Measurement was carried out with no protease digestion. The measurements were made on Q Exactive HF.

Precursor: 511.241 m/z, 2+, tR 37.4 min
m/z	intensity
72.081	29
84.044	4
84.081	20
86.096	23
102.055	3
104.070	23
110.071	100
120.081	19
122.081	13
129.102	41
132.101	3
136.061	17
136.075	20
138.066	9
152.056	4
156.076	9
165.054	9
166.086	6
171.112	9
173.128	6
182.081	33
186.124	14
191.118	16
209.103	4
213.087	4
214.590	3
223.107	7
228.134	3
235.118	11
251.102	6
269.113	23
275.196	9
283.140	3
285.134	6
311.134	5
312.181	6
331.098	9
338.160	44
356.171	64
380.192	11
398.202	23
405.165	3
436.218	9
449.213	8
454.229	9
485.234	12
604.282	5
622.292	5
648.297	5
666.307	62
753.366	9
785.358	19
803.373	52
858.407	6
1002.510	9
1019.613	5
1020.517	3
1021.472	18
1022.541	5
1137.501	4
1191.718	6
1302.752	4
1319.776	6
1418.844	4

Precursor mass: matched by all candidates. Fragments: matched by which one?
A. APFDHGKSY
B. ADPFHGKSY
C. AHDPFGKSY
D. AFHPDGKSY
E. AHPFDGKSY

D, AFHPDGKSY.

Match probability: 99%
Assignments:
ion	m/z
imm H	110.071
b3	356.171
y6	666.307
y7	803.373
b3-H2O	338.160
y1	182.081
internal-PDGK	398.202
y2	269.113
imm Y	136.075
imm K-NH3	84.081
imm F	120.081
y7-H2O	785.358
precursor	1021.472
a2	191.118
internal-GK	186.124
internal-PDGKS	485.234
internal-HP	235.118
y4-H2O	436.218
b7	753.366
y4	454.229
y2-H2O	251.102
y5++	285.134
y6-H2O	648.297
internal-PD	213.087